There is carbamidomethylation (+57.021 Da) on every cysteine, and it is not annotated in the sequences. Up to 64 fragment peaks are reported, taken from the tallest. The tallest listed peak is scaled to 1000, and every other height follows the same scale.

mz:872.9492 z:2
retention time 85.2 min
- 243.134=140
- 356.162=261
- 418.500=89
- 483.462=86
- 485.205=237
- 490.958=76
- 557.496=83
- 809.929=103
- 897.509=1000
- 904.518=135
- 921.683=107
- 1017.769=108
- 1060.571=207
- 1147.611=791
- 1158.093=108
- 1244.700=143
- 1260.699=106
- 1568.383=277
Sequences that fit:
* (-17.03)-QMLELSYPLENGIVR (high, 90%)
Modified residues: cyclisation to pyroglutamate on the N-terminus
Molecular formula: C78H125N19O24S
Monoisotopic mass: 1743.8866 Da
Precursor error: -1.6 ppm
Matched intensity: 68%
Backbone bonds with an ion: 5 of 14
Assigned peaks:
ion	m/z
internal-LE	243.134
b3	356.162
b4	485.205
y8	897.509
y9	1060.571
y10	1147.611
y11	1260.699

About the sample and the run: Material from Schistosoma mansoni was analysed. Sample details: material: esophageal fragment of adult worm; time: adult, 45 days after mouse infection. Proteins were cut into peptides with trypsin. Which instrument? Q Exactive HF.